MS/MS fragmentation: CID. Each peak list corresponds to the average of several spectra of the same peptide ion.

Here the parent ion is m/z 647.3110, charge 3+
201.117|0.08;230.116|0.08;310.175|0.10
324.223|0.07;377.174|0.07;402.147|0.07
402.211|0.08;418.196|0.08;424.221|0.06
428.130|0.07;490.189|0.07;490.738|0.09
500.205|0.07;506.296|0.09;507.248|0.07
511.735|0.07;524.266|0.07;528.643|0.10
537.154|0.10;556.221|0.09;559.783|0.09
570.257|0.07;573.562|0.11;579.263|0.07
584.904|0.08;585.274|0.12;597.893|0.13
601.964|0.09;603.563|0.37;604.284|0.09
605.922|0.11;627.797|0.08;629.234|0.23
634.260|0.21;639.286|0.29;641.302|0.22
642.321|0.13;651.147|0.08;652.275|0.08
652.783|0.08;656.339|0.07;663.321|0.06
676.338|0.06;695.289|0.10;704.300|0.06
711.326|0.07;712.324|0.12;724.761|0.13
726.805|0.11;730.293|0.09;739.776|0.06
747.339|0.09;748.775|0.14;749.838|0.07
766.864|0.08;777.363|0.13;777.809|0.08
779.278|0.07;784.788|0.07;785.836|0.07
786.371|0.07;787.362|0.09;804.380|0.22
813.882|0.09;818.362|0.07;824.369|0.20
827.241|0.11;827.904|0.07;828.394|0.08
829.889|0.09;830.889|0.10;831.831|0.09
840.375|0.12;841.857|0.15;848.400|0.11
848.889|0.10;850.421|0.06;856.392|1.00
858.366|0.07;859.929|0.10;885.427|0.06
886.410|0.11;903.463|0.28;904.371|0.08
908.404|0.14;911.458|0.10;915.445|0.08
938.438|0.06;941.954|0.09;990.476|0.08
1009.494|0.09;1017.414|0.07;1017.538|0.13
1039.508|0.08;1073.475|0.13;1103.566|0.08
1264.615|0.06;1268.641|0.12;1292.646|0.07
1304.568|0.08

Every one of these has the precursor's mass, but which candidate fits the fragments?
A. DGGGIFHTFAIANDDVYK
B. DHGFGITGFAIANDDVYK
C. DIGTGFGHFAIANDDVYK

C, which is DIGTGFGHFAIANDDVYK. Matched b and y ion counts: 5 for A, 5 for B and 9 for C.

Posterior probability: 0.99
Annotated peaks: y2 = 310.18; y4 = 524.27; y5 = 639.29; y6 2+ = 377.17; y7 = 824.37; y11 = 1292.65; y14 2+ = 777.36; y15 2+ = 827.90; y16 2+ = 856.39; y4-NH3 = 507.25; y9-H2O = 990.48; b12-H2O 2+ = 585.27; b13-H2O 2+ = 642.32; a2 = 201.12; parent-H2O 3+ = 641.30; y15 2+ 13C = 828.39